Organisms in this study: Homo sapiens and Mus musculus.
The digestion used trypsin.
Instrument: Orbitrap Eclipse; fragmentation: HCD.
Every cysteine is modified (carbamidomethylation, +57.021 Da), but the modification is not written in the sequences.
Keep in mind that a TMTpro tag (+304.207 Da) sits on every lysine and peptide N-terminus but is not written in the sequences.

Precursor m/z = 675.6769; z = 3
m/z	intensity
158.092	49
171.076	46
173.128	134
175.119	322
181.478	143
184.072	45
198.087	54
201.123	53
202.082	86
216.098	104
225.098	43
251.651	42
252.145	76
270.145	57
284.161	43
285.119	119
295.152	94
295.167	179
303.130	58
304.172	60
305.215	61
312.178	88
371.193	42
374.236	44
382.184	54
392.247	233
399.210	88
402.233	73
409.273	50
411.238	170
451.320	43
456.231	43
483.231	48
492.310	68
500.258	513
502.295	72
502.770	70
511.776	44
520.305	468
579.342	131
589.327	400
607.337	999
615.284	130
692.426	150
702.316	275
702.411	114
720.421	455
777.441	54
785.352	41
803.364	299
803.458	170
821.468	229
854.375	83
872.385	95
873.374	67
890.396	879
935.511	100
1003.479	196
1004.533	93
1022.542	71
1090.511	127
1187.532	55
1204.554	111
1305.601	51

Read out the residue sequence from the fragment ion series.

The 3+ precursor at m/z 675.6769 corresponds to a neutral mass of 2024.009 Da.

y ladder from the C-terminus, baseline water + proton = 19.018:
y1 175.119: +156.101 = R
y2 312.178: +137.059 = H
y3 399.210: +87.032 = S
y4 500.258: +101.048 = T
y5 615.284: +115.026 = D
y6 702.316: +87.032 = S
y7 803.364: +101.048 = T
y8 890.396: +87.032 = S
y9 1003.479: +113.083 = L/I
y10 1090.511: +87.032 = S
y11 1204.554: +114.043 = N
y12 1305.601: +101.047 = T
Gap from the last y ion to MH+: 719.42 = an open gap

b ladder (N-terminus first), start = proton (1.007):
b1 392.247: +391.240 = S with the terminal +304.21
b2 520.305: +128.058 = Q
b3 607.337: +87.032 = S
b4 720.421: +113.084 = L/I
b5 821.468: +101.047 = T
b6 935.511: +114.043 = N
b7 1022.542: +87.031 = S

The matched peptide reads SQSLTNSLSTSDTSHR and has a calculated mass of 2024.010 Da. These steps cannot tell L from I.

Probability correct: 99%
Fragment matches: 158.092 -> y1-NH3 | 173.128 -> int. SL-CO | 175.119 -> y1 | 184.072 -> int. NS-H2O | 198.087 -> int. QS-H2O | 201.123 -> int. SL | 202.082 -> int. NS | 216.098 -> int. QS | 225.098 -> int. SH | 285.119 -> int. TNS-H2O | 295.152 -> y2-NH3 | 303.130 -> int. TNS | 305.215 -> whole tag | 312.178 -> y2 | 382.184 -> y3-NH3 | 392.247 -> b1 | 399.210 -> y3 | 483.231 -> y4-NH3 | 492.310 -> a2 | 500.258 -> y4 | 502.295 -> b2-H2O | 520.305 -> b2 | 579.342 -> a3 | 589.327 -> b3-H2O | 607.337 -> b3 | 615.284 -> y5 | 692.426 -> a4 | 702.316 -> y6 | 702.411 -> b4-H2O | 720.421 -> b4 | 785.352 -> y7-H2O | 803.364 -> y7 | 803.458 -> b5-H2O | 821.468 -> b5 | 872.385 -> y8-H2O | 873.374 -> y8-NH3 | 890.396 -> y8 | 935.511 -> b6 | 1003.479 -> y9 | 1004.533 -> b7-H2O | 1022.542 -> b7 | 1090.511 -> y10 | 1187.532 -> y11-NH3 | 1204.554 -> y11 | 1305.601 -> y12